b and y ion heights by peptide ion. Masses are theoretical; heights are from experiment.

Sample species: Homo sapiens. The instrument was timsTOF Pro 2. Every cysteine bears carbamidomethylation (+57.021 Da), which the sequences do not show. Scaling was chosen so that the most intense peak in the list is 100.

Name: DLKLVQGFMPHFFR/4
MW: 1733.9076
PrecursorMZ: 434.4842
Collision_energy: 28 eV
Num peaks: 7
322.187 100 y(2)
352.187 63 y(5)++
469.256 12 y(3)
470.297 8 b(4)
606.315 60 y(4)
703.367 9 y(5)
834.408 18 y(6)

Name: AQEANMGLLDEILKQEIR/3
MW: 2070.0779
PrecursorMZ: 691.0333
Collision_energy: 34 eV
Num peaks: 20
288.203 100 y(2)
329.146 74 b(3)
417.246 13 y(3)
514.226 16 b(5)
545.304 77 y(4)
572.322 78 y(9)++
628.864 70 y(10)++
673.399 34 y(5)
713.917 47 y(12)++
779.437 42 y(13)++
786.483 16 y(6)
827.927 78 b(15)++
836.459 27 y(14)++
871.977 87 y(15)++
899.567 13 y(7)
936.498 82 y(16)++
1028.610 32 y(8)
1143.637 57 y(9)
1256.721 14 y(10)
1426.826 95 y(12)

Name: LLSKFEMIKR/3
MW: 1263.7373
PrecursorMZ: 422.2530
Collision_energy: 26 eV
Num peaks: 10
303.214 56 y(2)
412.228 100 y(6)++
416.298 58 y(3)
476.276 14 y(7)++
519.792 58 y(8)++
547.338 29 y(4)
676.381 52 y(5)
823.449 76 y(6)
951.544 8 y(7)
1038.576 9 y(8)

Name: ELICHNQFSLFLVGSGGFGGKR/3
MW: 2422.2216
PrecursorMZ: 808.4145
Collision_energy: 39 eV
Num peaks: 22
461.249 76 y(10)++
517.791 41 y(11)++
565.258 73 b(9)++
621.347 73 y(6)
621.800 19 b(10)++
653.308 100 b(5)
678.368 20 y(7)
695.335 97 b(11)++
765.400 100 y(8)
801.411 93 b(13)++
822.422 88 y(9)
921.490 61 y(10)
1034.513 93 y(19)++
1034.574 47 y(11)
1042.477 17 b(8)
1129.510 63 b(9)
1181.643 61 y(12)
1242.594 17 b(10)
1294.727 56 y(13)
1381.759 17 y(14)
1389.662 24 b(11)
1502.746 39 b(12)

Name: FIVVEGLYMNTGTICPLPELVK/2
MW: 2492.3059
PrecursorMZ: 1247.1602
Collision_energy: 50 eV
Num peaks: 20
246.181 40 y(2)
359.265 40 y(3)
360.228 100 b(3)
459.297 11 b(4)
585.361 51 y(5)
588.339 12 b(5)
645.361 24 b(6)
758.445 45 b(7)
795.497 12 y(7)
921.508 11 b(8)
955.528 56 y(8)
1052.548 64 b(9)
1068.612 33 y(9)
1166.591 25 b(10)
1226.681 11 y(11)
1267.639 24 b(11)
1327.729 15 y(12)
1425.708 25 b(13)
1441.772 38 y(13)
1572.812 44 y(14)

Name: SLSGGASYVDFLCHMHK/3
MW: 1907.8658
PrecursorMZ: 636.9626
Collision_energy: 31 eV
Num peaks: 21
284.172 77 y(2)
288.155 55 b(3)
415.212 96 y(3)
473.235 13 b(6)
486.731 86 y(7)++
552.271 61 y(4)
593.778 100 y(9)++
675.310 34 y(10)++
712.302 13 y(5)
718.826 51 y(11)++
754.345 17 y(12)++
782.855 66 y(13)++
811.366 99 y(14)++
825.386 53 y(6)
854.882 58 y(15)++
972.454 73 y(7)
1087.481 18 y(8)
1186.550 45 y(9)
1349.613 16 y(10)
1436.645 16 y(11)
1507.682 18 y(12)